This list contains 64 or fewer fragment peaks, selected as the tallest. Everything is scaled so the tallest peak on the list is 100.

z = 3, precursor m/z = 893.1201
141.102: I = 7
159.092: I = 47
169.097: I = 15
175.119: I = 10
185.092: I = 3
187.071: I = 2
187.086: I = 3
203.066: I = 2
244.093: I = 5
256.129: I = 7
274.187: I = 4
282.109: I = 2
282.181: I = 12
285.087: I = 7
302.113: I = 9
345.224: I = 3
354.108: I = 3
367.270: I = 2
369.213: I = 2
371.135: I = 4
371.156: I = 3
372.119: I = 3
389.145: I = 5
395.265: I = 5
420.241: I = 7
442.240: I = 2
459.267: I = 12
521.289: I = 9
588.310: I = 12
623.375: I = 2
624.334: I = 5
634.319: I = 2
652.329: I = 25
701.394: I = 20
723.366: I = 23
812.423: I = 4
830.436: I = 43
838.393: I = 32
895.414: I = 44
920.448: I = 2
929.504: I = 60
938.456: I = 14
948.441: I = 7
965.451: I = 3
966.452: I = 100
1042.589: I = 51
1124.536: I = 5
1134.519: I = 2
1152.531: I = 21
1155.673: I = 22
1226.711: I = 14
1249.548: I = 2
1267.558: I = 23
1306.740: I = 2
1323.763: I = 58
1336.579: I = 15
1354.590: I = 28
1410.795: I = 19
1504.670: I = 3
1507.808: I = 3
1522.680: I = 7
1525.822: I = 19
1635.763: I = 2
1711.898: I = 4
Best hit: [TMTpro]-DTMADGAWDSPALLVELENAVR (prob. 99%)
PTMs: a TMTpro tag on the N-terminus; Chemical formula: C110[13C]7H186N28[15N]2O39S; Theoretical neutral mass: 2676.3390 Da; Precursor mass error: -0.2 ppm; Protein: Neuronal pentraxin receptor (Nptxr, O35764); Position in protein: 172-193; Organism: Rattus norvegicus; Order not shown by the fragments: none
Assignments:
141.102: I = 7 "internal-PA-CO"
159.092: I = 47 "imm. W"
169.097: I = 15 "internal-PA"
175.119: I = 10 "y1"
185.092: I = 3 "internal-SP"
187.071: I = 2 "internal-AD"
187.086: I = 3 "unknown"
203.066: I = 2 "internal-DS"
244.093: I = 5 "internal-EN"
256.129: I = 7 "internal-SPA"
274.187: I = 4 "y2"
282.109: I = 2 "unknown"
282.181: I = 12 "internal-PAL"
285.087: I = 7 "unknown"
302.113: I = 9 "internal-WD"
345.224: I = 3 "y3"
354.108: I = 3 "unknown"
367.270: I = 2 "unknown"
369.213: I = 2 "internal-SPAL"
371.135: I = 4 "internal-WDS-H2O"
371.156: I = 3 "internal-DSPA"
372.119: I = 3 "unknown"
389.145: I = 5 "internal-WDS"
395.265: I = 5 "internal-PALL"
420.241: I = 7 "b1"
442.240: I = 2 "y4-NH3"
459.267: I = 12 "y4"
521.289: I = 9 "b2"
588.310: I = 12 "y5"
623.375: I = 2 "internal-PALLVE"
624.334: I = 5 "a3"
634.319: I = 2 "b3-H2O"
652.329: I = 25 "b3"
701.394: I = 20 "y6"
723.366: I = 23 "b4"
812.423: I = 4 "y7-H2O"
830.436: I = 43 "y7"
838.393: I = 32 "b5"
895.414: I = 44 "b6"
920.448: I = 2 "unknown"
929.504: I = 60 "y8"
938.456: I = 14 "a7"
948.441: I = 7 "b7-H2O"
965.451: I = 3 "unknown"
966.452: I = 100 "b7"
1042.589: I = 51 "y9"
1124.536: I = 5 "a8"
1134.519: I = 2 "b8-H2O"
1152.531: I = 21 "b8"
1155.673: I = 22 "y10"
1226.711: I = 14 "y11"
1249.548: I = 2 "b9-H2O"
1267.558: I = 23 "b9"
1306.740: I = 2 "y12-NH3"
1323.763: I = 58 "y12"
1336.579: I = 15 "b10-H2O"
1354.590: I = 28 "b10"
1410.795: I = 19 "y13"
1504.670: I = 3 "b12-H2O"
1507.808: I = 3 "y14-H2O"
1522.680: I = 7 "b12"
1525.822: I = 19 "y14"
1635.763: I = 2 "b13"
1711.898: I = 4 "y15"

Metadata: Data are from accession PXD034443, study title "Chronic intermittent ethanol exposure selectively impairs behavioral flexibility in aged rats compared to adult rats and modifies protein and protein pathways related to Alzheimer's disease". This sample is of Rattus norvegicus origin. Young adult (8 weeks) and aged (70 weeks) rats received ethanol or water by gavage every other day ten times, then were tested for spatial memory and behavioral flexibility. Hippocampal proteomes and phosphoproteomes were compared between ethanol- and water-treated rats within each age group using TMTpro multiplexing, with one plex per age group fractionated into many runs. Experimental condition: material: hippocampus; time: young adult (8 weeks old at start); tmt mix: ethanol gavage and water gavage rats; fraction: 18. enzyme=trypsin. Data acquired on Q Exactive HF.